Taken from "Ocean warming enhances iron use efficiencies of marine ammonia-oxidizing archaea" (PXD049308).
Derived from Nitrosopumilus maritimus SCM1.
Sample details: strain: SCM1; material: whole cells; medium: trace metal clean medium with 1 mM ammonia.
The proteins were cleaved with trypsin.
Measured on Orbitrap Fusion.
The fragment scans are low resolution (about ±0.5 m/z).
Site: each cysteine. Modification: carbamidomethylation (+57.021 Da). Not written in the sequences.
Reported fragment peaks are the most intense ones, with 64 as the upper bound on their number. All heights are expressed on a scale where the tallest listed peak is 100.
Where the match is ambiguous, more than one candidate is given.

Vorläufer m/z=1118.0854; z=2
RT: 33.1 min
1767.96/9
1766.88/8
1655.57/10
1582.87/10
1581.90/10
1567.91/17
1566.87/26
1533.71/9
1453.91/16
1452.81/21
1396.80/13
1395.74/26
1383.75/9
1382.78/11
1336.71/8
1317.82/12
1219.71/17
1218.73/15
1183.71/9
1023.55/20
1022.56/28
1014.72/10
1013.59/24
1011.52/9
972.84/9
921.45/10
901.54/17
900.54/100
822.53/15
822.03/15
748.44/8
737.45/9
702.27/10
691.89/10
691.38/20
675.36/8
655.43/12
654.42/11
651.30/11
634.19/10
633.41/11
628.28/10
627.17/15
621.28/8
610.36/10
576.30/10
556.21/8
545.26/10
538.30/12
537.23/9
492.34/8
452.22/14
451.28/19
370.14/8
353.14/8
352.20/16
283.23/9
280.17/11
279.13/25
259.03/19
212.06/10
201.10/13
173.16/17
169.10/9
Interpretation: NPASVSLNGPDGILPQVQETAK - 99%
Modified residues: none
Formula: C96H159N27O34
Precursor mass error: +0.9 ppm
Backbone bonds with an ion: 13 of 21
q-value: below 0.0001
Order taken from the database: N1-P2, P10-D11, G12-I13, P15-Q16, Q18-K22
Ion assignments: 201.10 -> y_2-NH3 | 212.06 -> b_2 | 283.23 -> b_3 | 352.20 -> b_4-H2O | 370.14 -> b_4 | 451.28 -> b_5-H2O | 538.30 -> b_6-H2O | 556.21 -> b_6 | 576.30 -> y_5 | 651.30 -> b_7-H2O | 675.36 -> y_6 | 822.53 -> b_9-H2O | 900.54 -> y_8 | 901.54 -> y_8 isotope | 1013.59 -> y_9 | 1014.72 -> y_9 isotope | 1183.71 -> y_11 | 1395.74 -> y_13 | 1396.80 -> y_13 isotope | 1452.81 -> y_14 | 1453.91 -> y_14 isotope | 1566.87 -> y_15 | 1567.91 -> y_15 isotope | 1766.88 -> y_17 | 1767.96 -> y_17 isotope